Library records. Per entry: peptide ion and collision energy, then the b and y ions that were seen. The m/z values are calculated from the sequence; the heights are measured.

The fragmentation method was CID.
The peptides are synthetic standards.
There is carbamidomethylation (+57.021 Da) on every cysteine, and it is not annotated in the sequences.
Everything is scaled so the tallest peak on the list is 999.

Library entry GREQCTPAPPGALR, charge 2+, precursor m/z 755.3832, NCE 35
productMz:288.203 | ab:30 | assignment:y2
productMz:343.172 | ab:90 | assignment:b3
productMz:359.240 | ab:60 | assignment:y3
productMz:389.732 | ab:20 | assignment:y8++
productMz:416.262 | ab:30 | assignment:y4
productMz:440.256 | ab:40 | assignment:y9++
productMz:450.703 | ab:20 | assignment:b8++
productMz:471.231 | ab:50 | assignment:b4
productMz:513.314 | ab:120 | assignment:y5
productMz:520.271 | ab:20 | assignment:y10++
productMz:547.756 | ab:30 | assignment:b10++
productMz:576.267 | ab:120 | assignment:b11++
productMz:584.301 | ab:20 | assignment:y11++
productMz:610.367 | ab:699 | assignment:y6
productMz:611.785 | ab:200 | assignment:b12++
productMz:631.262 | ab:90 | assignment:b5
productMz:648.822 | ab:110 | assignment:y12++
productMz:668.327 | ab:50 | assignment:b13++
productMz:681.404 | ab:130 | assignment:y7
productMz:726.872 | ab:120 | assignment:y13++
productMz:732.309 | ab:579 | assignment:b6
productMz:778.457 | ab:999 | assignment:y8
productMz:829.362 | ab:30 | assignment:b7
productMz:879.505 | ab:260 | assignment:y9
productMz:900.399 | ab:769 | assignment:b8
productMz:997.452 | ab:110 | assignment:b9
productMz:1039.535 | ab:210 | assignment:y10
productMz:1151.526 | ab:70 | assignment:b11
productMz:1167.594 | ab:150 | assignment:y11
productMz:1222.563 | ab:100 | assignment:b12
productMz:1296.636 | ab:160 | assignment:y12
productMz:1335.647 | ab:300 | assignment:b13

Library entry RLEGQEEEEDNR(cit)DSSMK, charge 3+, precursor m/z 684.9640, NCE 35
productMz:270.192 | ab:40 | assignment:b2
productMz:278.153 | ab:40 | assignment:y2
productMz:284.126 | ab:20 | assignment:y5++
productMz:357.182 | ab:50 | assignment:b6++
productMz:362.668 | ab:10 | assignment:y6++
productMz:365.185 | ab:80 | assignment:y3
productMz:399.235 | ab:90 | assignment:b3
productMz:419.690 | ab:40 | assignment:y7++
productMz:421.704 | ab:70 | assignment:b7++
productMz:452.217 | ab:150 | assignment:y4
productMz:456.257 | ab:30 | assignment:b4
productMz:477.203 | ab:60 | assignment:y8++
productMz:486.225 | ab:120 | assignment:b8++
productMz:541.725 | ab:60 | assignment:y9++
productMz:550.746 | ab:270 | assignment:b9++
productMz:567.244 | ab:250 | assignment:y5
productMz:584.315 | ab:230 | assignment:b5
productMz:606.246 | ab:150 | assignment:y10++
productMz:608.260 | ab:200 | assignment:b10++
productMz:665.281 | ab:679 | assignment:b11++
productMz:670.767 | ab:999 | assignment:y11++
productMz:713.358 | ab:160 | assignment:b6
productMz:724.329 | ab:70 | assignment:y6
productMz:735.288 | ab:250 | assignment:y12++
productMz:743.824 | ab:200 | assignment:b12++
productMz:799.318 | ab:20 | assignment:y13++
productMz:801.337 | ab:140 | assignment:b13++
productMz:827.828 | ab:50 | assignment:y14++
productMz:838.372 | ab:100 | assignment:y7
productMz:842.400 | ab:140 | assignment:b7
productMz:844.853 | ab:130 | assignment:b14++
productMz:888.369 | ab:60 | assignment:b15++
productMz:892.350 | ab:60 | assignment:y15++
productMz:948.892 | ab:20 | assignment:y16++
productMz:953.399 | ab:310 | assignment:y8
productMz:971.443 | ab:140 | assignment:b8
productMz:1082.442 | ab:80 | assignment:y9
productMz:1100.485 | ab:70 | assignment:b9
productMz:1211.484 | ab:20 | assignment:y10
productMz:1215.512 | ab:40 | assignment:b10

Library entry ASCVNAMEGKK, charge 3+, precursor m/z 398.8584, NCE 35
productMz:159.076 | ab:80 | assignment:b2
productMz:296.660 | ab:10 | assignment:y5++
productMz:319.107 | ab:10 | assignment:b3
productMz:332.229 | ab:30 | assignment:y3
productMz:389.200 | ab:90 | assignment:y7++
productMz:438.734 | ab:240 | assignment:y8++
productMz:461.272 | ab:50 | assignment:y4
productMz:518.749 | ab:999 | assignment:y9++
productMz:532.218 | ab:10 | assignment:b5
productMz:562.265 | ab:380 | assignment:y10++
productMz:592.312 | ab:10 | assignment:y5
productMz:603.255 | ab:30 | assignment:b6

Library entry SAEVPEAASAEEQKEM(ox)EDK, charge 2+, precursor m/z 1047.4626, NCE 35
productMz:387.187 | ab:30 | assignment:b4
productMz:538.218 | ab:30 | assignment:y4
productMz:667.260 | ab:50 | assignment:y5
productMz:684.320 | ab:20 | assignment:b7
productMz:741.325 | ab:40 | assignment:y13++
productMz:755.357 | ab:50 | assignment:b8
productMz:795.355 | ab:50 | assignment:y6
productMz:842.389 | ab:30 | assignment:b9
productMz:854.373 | ab:999 | assignment:y15++
productMz:903.907 | ab:230 | assignment:y16++
productMz:913.426 | ab:40 | assignment:b10
productMz:923.414 | ab:40 | assignment:y7
productMz:968.428 | ab:80 | assignment:y17++
productMz:974.410 | ab:40 | assignment:b18++
productMz:1003.947 | ab:20 | assignment:y18++
productMz:1052.456 | ab:20 | assignment:y8
productMz:1171.511 | ab:30 | assignment:b12
productMz:1181.499 | ab:90 | assignment:y9
productMz:1252.536 | ab:100 | assignment:y10
productMz:1299.570 | ab:20 | assignment:b13
productMz:1339.568 | ab:190 | assignment:y11
productMz:1410.605 | ab:120 | assignment:y12
productMz:1427.665 | ab:20 | assignment:b14
productMz:1481.642 | ab:70 | assignment:y13
productMz:1556.708 | ab:40 | assignment:b15
productMz:1610.685 | ab:20 | assignment:y14
productMz:1703.743 | ab:10 | assignment:b16
productMz:1707.738 | ab:340 | assignment:y15
productMz:1832.786 | ab:20 | assignment:b17

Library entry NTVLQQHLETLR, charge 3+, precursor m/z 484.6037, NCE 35
productMz:216.098 | ab:90 | assignment:b2
productMz:315.166 | ab:60 | assignment:b3
productMz:384.722 | ab:20 | assignment:y6++
productMz:389.251 | ab:20 | assignment:y3
productMz:428.250 | ab:20 | assignment:b4
productMz:448.751 | ab:50 | assignment:y7++
productMz:467.759 | ab:60 | assignment:b8++
productMz:512.780 | ab:100 | assignment:y8++
productMz:518.293 | ab:30 | assignment:y4
productMz:569.322 | ab:999 | assignment:y9++
productMz:582.804 | ab:10 | assignment:b10++
productMz:618.857 | ab:529 | assignment:y10++
productMz:631.377 | ab:40 | assignment:y5
productMz:669.380 | ab:20 | assignment:y11++